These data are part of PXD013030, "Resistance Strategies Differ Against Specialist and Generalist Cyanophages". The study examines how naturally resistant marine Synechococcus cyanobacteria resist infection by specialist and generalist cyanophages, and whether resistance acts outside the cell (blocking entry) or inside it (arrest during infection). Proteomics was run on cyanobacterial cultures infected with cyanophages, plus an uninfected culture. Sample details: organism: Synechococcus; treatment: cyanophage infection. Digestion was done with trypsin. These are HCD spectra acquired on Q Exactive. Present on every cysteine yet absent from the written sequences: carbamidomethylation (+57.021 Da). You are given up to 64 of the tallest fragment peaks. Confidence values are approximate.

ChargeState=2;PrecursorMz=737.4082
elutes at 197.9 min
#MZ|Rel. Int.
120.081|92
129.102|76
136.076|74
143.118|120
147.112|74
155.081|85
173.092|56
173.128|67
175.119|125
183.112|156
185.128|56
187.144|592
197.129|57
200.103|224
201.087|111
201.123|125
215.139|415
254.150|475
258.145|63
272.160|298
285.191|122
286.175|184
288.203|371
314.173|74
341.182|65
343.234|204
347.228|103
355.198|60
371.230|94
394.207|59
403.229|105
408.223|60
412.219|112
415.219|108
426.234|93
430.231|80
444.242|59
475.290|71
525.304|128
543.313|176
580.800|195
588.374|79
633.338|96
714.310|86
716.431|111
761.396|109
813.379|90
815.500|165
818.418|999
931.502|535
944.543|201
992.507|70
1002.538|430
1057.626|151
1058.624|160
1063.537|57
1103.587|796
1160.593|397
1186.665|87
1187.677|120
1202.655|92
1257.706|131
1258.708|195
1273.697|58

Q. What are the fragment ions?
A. 175.119 y(1) +R, 288.203 y(2) +L, 403.229 y(3) +D, 633.338 y(5) +MV, 761.396 y(6) +Q, 818.418 y(7) +G, 931.502 y(8) +I, 1002.538 y(9) +A, 1103.587 y(10) +T, 1202.655 y(11) +V, 1273.697 y(12) +A, 201.123 b(2) +LS, 272.160 b(3) +A, 371.230 b(4) +V, 543.313 b(6) +TA, 183.112 b(2)-H2O, 254.150 b(3)-H2O, 525.304 b(6)-H2O, 173.128 a(2), 343.234 a(4), 155.081 internal TA-H2O, 173.092 internal TA, 185.128 internal AI, 258.145 internal SAV, 286.175 internal TAI

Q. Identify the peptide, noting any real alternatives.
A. LSAVTAIGQMVDLR 0.99

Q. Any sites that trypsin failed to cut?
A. No, none.

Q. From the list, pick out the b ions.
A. b2, b3, b4 and b6.

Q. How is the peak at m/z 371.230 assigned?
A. Peak m/z 371.230 -> b(4): the first 4 residues (LSAV), charge 1+.

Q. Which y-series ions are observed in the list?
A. y1, y2, y3, y5, y6, y7, y8, y9, y10, y11 and y12.